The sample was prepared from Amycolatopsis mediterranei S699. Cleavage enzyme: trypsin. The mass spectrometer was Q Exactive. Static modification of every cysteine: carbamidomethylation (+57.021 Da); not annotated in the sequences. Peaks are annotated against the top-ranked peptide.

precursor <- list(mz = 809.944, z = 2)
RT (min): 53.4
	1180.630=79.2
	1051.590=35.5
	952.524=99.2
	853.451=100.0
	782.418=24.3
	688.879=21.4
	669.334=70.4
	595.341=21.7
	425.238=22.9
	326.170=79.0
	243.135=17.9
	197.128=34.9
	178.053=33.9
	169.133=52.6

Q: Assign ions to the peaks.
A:
ion	m/z
y5	669.334
y6	782.418
y7	853.451
y8	952.524
y9	1051.590
y10	1180.630
y12++	688.879
b2	243.135
int PV-CO	169.133
int PV	197.128
int EPV	326.170
int PVEV	425.238
int PVEVVA	595.341

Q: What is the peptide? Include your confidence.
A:
#1 IEPVEVVALPFYSR (almost certain)

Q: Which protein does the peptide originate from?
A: Aminomethyltransferase (gcvT, A0A9R0U761), residues 349 to 362.